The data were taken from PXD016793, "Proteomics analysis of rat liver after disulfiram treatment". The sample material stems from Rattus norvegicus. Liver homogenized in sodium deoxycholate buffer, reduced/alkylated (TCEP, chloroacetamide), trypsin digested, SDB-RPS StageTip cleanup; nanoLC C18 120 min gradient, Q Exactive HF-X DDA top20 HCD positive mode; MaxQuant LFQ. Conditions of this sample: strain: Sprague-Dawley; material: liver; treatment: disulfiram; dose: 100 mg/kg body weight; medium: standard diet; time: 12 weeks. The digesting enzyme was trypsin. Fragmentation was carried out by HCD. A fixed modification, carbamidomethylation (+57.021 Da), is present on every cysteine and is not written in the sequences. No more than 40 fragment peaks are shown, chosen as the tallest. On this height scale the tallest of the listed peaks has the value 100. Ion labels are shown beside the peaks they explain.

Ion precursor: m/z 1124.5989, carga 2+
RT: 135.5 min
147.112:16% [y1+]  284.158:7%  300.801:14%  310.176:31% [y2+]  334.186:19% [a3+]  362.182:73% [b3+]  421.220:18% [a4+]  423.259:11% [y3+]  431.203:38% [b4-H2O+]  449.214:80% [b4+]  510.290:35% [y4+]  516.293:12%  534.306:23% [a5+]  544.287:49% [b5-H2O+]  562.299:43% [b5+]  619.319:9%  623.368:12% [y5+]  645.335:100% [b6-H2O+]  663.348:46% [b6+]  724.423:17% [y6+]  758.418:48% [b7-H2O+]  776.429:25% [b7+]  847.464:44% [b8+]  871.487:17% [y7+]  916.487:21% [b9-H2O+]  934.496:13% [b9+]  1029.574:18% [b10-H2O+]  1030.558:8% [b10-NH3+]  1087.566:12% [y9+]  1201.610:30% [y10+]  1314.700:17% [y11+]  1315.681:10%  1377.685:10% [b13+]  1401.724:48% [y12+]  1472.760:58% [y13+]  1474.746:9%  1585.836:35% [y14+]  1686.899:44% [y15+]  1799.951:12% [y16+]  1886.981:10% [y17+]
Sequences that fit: {"[-17.0265]-QLHSLTLASINTDFTLSLYK": 0.99}
Mass error: +2.0 ppm
Intensity explained: 95%
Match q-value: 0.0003
Order taken from the database: Q1-H3, T12-D13